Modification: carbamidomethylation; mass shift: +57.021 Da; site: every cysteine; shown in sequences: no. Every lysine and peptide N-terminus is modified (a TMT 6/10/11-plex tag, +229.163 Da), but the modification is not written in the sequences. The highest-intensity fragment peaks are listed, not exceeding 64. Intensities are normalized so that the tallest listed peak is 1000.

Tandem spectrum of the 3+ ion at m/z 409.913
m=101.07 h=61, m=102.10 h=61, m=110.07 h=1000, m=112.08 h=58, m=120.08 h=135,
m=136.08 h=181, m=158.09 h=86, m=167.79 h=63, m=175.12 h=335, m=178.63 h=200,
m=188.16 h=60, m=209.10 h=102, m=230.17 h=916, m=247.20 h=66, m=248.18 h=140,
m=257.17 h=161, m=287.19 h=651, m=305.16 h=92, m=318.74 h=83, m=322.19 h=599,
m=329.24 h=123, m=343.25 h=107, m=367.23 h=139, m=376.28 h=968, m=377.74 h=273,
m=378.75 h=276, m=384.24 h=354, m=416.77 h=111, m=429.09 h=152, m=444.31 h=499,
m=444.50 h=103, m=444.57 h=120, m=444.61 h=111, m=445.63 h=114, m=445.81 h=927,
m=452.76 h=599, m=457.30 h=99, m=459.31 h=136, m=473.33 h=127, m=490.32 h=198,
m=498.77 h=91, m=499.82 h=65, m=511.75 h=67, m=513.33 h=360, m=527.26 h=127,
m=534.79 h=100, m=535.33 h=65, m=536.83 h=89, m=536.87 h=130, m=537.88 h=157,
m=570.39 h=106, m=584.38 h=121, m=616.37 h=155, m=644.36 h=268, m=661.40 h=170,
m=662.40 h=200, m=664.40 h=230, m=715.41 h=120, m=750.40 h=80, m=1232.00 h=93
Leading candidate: GPPYAHK
Est. probability: 0.95
Calculated monoisotopic mass: 1226.7177 Da
Bonds covered: 5 of 6
Order taken from the database: P3-Y4
Marked peaks:
y1	376.28
y2	513.33
y2(2+)	257.17
y3	584.38
b1	287.19
b2	384.24
b4	644.36
b5	715.41
a4	616.37
imm H	110.07
imm Y	136.08
cleaved tag	230.17

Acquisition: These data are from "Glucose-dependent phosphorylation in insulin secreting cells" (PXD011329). Sample species: Rattus norvegicus. Protease for the digest: trypsin. Analysis was carried out on LTQ Orbitrap Elite.